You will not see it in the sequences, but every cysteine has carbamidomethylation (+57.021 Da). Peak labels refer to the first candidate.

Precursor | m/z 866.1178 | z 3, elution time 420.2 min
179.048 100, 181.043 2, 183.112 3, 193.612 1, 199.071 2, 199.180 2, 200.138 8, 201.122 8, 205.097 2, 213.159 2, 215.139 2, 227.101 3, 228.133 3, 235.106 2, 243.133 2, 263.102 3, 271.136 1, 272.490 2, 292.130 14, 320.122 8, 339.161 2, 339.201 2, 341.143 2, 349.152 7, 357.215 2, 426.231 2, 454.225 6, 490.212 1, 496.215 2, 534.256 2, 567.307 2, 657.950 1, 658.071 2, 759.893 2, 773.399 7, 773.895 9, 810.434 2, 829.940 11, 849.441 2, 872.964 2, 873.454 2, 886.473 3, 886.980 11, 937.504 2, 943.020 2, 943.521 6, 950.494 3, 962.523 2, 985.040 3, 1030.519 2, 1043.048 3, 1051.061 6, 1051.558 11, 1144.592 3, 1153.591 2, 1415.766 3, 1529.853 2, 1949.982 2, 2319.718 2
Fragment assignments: 179.048 (y1) | 200.138 (internal NI-CO) | 201.122 (a2) | 205.097 (internal FG) | 215.139 (internal LT) | 227.101 (internal PE) | 228.133 (internal NI) | 235.106 (internal DF-CO) | 263.102 (internal DF) | 292.130 (y2) | 320.122 (internal DFG) | 339.201 (b3-H2O) | 341.143 (internal PEN) | 349.152 (y3) | 357.215 (b3) | 454.225 (internal PENI) | 496.215 (y4) | 567.307 (b10-H2O²⁺) | 773.399 (b14²⁺) | 773.895 (b14²⁺ iso1) | 810.434 (b7) | 829.940 (b15²⁺) | 886.473 (b16²⁺) | 943.020 (b17²⁺) | 950.494 (y17²⁺) | 985.040 (b18-NH3²⁺) | 1051.061 (b19²⁺) | 1051.558 (y9) | 1144.592 (b21-NH3²⁺)
Assignment: DLKPENILLDAEGHIILTDFGLC (99%)
Elemental formula: C116H186N28O37S | Theoretical neutral mass: 2595.3254 Da | Error: +2.4 ppm | Cleavages seen: 11 of 22 | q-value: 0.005 | Specificity: one end was not made by the enzyme

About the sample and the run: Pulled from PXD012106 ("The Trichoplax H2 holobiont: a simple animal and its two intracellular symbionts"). Source organism: Trichoplax sp. H2. Sample conditions: material: whole animals. The digesting enzyme was trypsin. Instrument and fragmentation method: Q Exactive, HCD.